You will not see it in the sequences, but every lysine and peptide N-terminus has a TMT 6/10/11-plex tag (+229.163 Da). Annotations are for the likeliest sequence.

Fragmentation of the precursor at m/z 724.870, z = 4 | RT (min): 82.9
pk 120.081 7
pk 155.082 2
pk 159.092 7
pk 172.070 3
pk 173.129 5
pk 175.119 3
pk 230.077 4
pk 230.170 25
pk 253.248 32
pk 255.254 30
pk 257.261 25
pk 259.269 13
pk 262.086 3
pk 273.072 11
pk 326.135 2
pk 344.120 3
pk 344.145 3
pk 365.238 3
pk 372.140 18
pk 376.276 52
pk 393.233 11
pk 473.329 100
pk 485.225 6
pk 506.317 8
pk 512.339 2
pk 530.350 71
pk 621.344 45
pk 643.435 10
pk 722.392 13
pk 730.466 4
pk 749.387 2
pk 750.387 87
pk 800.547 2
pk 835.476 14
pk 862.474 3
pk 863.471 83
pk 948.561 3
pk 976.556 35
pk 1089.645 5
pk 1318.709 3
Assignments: 155.082 int GP, 159.092 imm W, 172.070 int GN, 230.077 int ND, 230.170 cleaved tag, 262.086 int NM[+15.9949], 344.120 int NDN, 365.238 a1, 376.276 y1, 393.233 b1, 473.329 y2, 506.317 b2, 512.339 y3-H2O, 530.350 y3, 621.344 b3, 643.435 y4, 722.392 a4, 730.466 y5, 750.387 b4, 835.476 a5, 863.471 b5, 948.561 a6, 976.556 b6, 1089.645 b7, 1318.709 b9
ID: YLDELILNDNM[+15.9949]WDDGNSLGPK
Confidence in the match: high, 99%
Modified residues: oxidation on M11
Chemical formula: C122[13C]8H200N28[15N]2O42S
Intensity explained: 79%
Bond coverage: 13 of 20
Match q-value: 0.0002
Measured neutral mass: 2895.451 Da
Stretches of unproven order: N8-D9, N10-N16

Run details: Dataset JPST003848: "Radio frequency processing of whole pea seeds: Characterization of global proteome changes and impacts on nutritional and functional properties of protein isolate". Sample origin: Lathyrus oleraceus subsp. oleraceus. Sample conditions: material: seed protein isolate. The peptides result from digestion with trypsin. The experiment used Q Exactive as its mass spectrometer.